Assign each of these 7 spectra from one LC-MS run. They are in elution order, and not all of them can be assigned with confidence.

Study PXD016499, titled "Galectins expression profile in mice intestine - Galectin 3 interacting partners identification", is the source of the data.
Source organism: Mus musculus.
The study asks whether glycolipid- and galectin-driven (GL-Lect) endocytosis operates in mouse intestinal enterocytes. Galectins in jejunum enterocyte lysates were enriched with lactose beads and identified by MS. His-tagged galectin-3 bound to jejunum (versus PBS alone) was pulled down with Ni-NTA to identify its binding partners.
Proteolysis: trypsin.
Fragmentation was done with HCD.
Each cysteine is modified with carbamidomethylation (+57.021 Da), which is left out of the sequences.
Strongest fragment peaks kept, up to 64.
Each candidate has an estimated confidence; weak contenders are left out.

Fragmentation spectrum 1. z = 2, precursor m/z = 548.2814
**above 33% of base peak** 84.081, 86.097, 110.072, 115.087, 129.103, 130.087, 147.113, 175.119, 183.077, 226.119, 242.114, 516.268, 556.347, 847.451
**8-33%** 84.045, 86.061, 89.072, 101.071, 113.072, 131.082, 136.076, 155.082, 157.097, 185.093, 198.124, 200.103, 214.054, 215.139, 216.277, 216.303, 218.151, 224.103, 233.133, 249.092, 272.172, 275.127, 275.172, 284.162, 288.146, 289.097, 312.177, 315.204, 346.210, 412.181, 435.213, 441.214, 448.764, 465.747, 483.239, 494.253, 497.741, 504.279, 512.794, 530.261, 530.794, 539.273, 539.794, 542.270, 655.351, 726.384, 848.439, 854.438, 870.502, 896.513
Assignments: y1 +R 175.12, y2 +H 312.18, y4 +TE 542.27, y6 +AI 726.38, y7 +Q 854.44, b2 +[Acetyl]-AQ 242.11, b4 +QA 441.21, b6 +IT 655.35, y8-NH3^2 483.24, b2-H2O 224.10, a1 86.06, prec-H2O^2 539.27, imm. E-H2O 84.05, imm. L/I 86.10, imm. Q 101.07, imm. H 110.07
Peptide call: [Acetyl]-AQQAITEHR (prob. 0.70) or something unlisted (prob. 0.30)

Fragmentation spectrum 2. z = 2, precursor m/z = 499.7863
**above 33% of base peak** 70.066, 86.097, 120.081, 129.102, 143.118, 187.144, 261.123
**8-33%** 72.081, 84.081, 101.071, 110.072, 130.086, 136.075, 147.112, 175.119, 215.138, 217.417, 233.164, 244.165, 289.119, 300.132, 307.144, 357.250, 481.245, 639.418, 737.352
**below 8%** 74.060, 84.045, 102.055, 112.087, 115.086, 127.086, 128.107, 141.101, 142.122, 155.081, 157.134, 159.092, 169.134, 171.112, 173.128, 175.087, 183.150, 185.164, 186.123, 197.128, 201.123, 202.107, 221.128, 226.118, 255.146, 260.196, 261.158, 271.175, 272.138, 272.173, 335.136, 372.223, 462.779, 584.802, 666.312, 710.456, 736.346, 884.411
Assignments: y1 +K 147.11, y2 +L 260.20, y3 +P 357.25, y6 +PGK 639.42, y7 +A 710.46, b2 +[Delta:H(2)C(2)]-DF 289.12, y1-H2O 129.10, y1-NH3 130.09, a2 261.12, internal APG 226.12, imm. P 70.07, imm. K-NH3 84.08, imm. L/I 86.10, imm. F 120.08
Peptide call: [Delta:H(2)C(2)]-DFAPGKPLK (prob. 0.45) or something unlisted (prob. 0.55)

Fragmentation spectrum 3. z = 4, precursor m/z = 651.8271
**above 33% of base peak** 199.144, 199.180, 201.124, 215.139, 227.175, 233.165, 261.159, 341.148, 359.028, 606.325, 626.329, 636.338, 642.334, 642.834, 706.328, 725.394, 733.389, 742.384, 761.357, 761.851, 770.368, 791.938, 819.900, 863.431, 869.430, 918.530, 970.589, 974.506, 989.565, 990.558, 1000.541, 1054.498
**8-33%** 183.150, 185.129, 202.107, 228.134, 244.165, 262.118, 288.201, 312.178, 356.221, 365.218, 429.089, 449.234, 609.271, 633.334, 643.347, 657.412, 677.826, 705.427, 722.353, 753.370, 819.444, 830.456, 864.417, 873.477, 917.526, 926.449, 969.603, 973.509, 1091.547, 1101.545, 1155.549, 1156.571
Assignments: y2 +HR 312.18, y3 +H 449.23, y4 +C 609.27, y5 +L 722.35, y6 +F 869.43, y8 +GQ 1054.50, y9 +T 1155.55, y12^2 +GAA 677.83, y13^2 +G 706.33, y14^2 +Q 770.37, y15^2 +V 819.90, y17^2 +NV 926.45, b7 606.33, y14-H2O^2 761.36, y14-NH3^2 761.85, internal PPGL 365.22, internal PPGLFN 626.33
Peptide call: [Acetyl]-AGAPPGLFNVVQGGAATGQFLCHHR (prob. 0.70) or something unlisted (prob. 0.30)

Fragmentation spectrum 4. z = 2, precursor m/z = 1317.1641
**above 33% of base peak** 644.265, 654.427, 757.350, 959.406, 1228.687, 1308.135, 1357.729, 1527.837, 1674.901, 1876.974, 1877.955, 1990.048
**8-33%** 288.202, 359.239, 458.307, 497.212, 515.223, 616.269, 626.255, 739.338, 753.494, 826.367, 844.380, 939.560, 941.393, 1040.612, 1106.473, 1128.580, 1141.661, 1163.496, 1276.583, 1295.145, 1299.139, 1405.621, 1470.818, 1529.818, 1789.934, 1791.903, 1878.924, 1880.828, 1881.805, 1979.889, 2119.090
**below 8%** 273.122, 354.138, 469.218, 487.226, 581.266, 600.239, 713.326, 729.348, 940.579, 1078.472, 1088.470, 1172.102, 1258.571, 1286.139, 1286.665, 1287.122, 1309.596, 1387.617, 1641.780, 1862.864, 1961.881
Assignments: y2 +IR 288.20, y3 +A 359.24, y4 +V 458.31, y6 +PV 654.43, y7 +V 753.49, y9 +GE 939.56, y10 +T 1040.61, y11 +T 1141.66, y12 +S 1228.69, y13 +E 1357.73, y14 +L 1470.82, y15 +G 1527.84, y16 +F 1674.90, y17 +D 1789.93, y18 +S 1876.97, y19 +L 1990.05, y20 +E 2119.09, y21^2 +H 1128.58, y22^2 +S 1172.10, b4 515.22, b5 +E 644.27, b6 +L 757.35, b7 +S 844.38, b8 +D 959.41, b9 +F 1106.47, b10 +G 1163.50, b11 +L 1276.58, b12 +E 1405.62, b17 1880.83, b18 +V 1979.89, b2-H2O 273.12, b4-H2O 497.21, b5-H2O 626.26, b6-H2O 739.34, b7-H2O 826.37, b8-H2O 941.39, b9-H2O 1088.47, b11-H2O 1258.57, b12-H2O 1387.62, b18-H2O 1961.88, a4 487.23, a5 616.27, prec-H2O^2 1308.14, internal SHE 354.14
Peptide call: [Acetyl]-TFSHELSDFGLESTTGEVPVVAIR (prob. 0.90)
Cleavages seen: 19 of 23
Protein: Protein disulfide-isomerase A3 (Pdia3, P27773)
Location: 306-329
Order not shown by the fragments: T1-F2, G16-E17, P19-V20, I23-R24

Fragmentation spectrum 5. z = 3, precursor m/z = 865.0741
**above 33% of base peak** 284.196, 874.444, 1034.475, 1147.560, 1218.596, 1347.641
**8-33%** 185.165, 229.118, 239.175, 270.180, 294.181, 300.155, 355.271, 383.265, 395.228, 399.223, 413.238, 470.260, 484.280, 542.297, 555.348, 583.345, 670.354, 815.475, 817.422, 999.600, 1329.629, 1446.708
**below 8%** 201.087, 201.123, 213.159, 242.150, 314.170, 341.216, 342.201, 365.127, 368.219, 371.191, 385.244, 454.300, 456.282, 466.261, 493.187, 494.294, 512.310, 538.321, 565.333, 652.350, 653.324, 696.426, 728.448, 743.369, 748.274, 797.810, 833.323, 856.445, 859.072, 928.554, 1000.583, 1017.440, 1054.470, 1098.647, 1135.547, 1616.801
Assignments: y7 728.45, y8 +S 815.48, y9 +L 928.55, y10 +A 999.60, y11 +V 1098.65, y22^2 1135.55, prec-H2O^3 859.07
Peptide call: YCTFNDDIQGTAAVALSGLLAAQR + a calcium ion in place of two protons (+37.947 Da) (site open) (prob. 0.40) or something unlisted (prob. 0.60)

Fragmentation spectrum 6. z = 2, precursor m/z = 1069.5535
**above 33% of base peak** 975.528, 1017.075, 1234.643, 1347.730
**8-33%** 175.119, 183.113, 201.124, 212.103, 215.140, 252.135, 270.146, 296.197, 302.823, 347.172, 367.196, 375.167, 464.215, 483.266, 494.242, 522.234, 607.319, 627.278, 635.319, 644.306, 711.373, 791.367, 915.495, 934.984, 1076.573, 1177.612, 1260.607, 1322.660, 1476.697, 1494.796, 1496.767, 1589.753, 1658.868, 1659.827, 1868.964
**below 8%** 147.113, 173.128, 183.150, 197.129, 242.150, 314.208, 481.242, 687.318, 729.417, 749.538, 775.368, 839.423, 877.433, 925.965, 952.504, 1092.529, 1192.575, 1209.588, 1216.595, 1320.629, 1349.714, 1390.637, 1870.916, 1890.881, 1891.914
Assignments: y1 +R 175.12, y8 975.53, y9 +T 1076.57, y10 +T 1177.61, y11 +G 1234.64, y12 +I 1347.73, y13 +F 1494.80, y17 1868.96, y17^2 934.98, b2 +[Acetyl]-LN 270.15, b3 +P 367.20, b5 +GG 481.24, b6 +Y 644.31, b7 +F 791.37, y17-H2O^2 925.97, b2-H2O 252.14, b5-NH3 464.22, b6-NH3 627.28, a2 242.15, internal NP 212.10, internal PGGY 375.17, internal PGGYF 522.23, internal PGGYFI 635.32
Peptide call: [Acetyl]-LNPGGYFIGTTPNSFELIR (prob. 0.75) or something unlisted (prob. 0.25)

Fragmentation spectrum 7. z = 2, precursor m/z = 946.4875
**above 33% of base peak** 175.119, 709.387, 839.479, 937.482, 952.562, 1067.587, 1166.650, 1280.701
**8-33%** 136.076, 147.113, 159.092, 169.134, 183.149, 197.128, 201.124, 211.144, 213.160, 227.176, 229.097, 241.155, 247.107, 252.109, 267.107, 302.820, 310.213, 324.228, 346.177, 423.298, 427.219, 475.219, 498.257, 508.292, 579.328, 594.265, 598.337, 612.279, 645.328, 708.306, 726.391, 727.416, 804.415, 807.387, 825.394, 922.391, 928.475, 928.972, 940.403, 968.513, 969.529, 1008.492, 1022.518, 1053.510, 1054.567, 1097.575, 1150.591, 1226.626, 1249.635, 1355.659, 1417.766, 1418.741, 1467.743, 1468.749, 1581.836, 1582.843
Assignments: y1 +R 175.12, y4 +SFV 508.29, y5 +A 579.33, y6 +F 726.39, y7 +I 839.48, y8 +I 952.56, y9 +D 1067.59, y10 +V 1166.65, y11 +N 1280.70, y12 +H 1417.77, y12^2 709.39, b2 +[Acetyl]-FG 247.11, b3 +V 346.18, b4 +E 475.22, b5 +H 612.28, b7 +NV 825.39, b8 +D 940.40, b9 +I 1053.51, b2-H2O 229.10, b5-H2O 594.27, b6-H2O 708.31, b7-H2O 807.39, b8-H2O 922.39, prec-H2O^2 937.48, internal II 227.18, internal HN 252.11, internal EH 267.11
Peptide call: [Acetyl]-FGVEHNVDIIFASFVR (prob. 0.90)
Cleavages seen: 12 of 15
Protein: Pyruvate kinase (Pklr, G3X925)
Location: 274-289
Order not shown by the fragments: F1-G2, S13-V15